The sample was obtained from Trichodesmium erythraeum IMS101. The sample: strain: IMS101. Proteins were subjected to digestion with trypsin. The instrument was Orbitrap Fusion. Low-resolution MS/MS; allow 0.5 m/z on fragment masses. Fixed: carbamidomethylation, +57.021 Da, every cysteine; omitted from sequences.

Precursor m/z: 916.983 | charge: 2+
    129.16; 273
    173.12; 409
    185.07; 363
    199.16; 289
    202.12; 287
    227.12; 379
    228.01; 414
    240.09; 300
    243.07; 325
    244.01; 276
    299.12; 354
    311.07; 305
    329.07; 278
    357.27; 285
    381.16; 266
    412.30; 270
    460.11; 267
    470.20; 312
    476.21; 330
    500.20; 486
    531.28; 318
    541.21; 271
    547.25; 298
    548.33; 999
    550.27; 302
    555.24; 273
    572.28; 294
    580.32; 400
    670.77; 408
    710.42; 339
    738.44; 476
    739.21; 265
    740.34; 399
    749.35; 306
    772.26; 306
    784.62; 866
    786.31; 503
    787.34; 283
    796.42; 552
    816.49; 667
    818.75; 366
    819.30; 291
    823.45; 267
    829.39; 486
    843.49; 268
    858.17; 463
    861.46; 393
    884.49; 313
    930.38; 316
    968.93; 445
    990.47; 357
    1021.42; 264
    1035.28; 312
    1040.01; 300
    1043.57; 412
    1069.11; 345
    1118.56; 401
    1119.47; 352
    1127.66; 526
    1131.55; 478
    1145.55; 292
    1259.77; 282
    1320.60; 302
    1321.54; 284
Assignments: 548.33 y4, 861.46 y7 +LAE, 990.47 y8 +E, 1118.56 y9 +Q, 1320.60 y11 +AM, 228.01 b2 +VQ, 329.07 b3 +T, 311.07 b3-H2O, 843.49 b8 or y7-H2O, 1119.47 y9 M+1, 1321.54 y11 M+1
Rank 1: VQTAIAMQELAEPYIR
ID confidence: fairly confident
Modified residues: none | Elemental formula: C81H133N21O25S | From protein: Uridylate kinase (pyrH, Q10Y48) | Location: 100-115 | Protein's organism: Trichodesmium erythraeum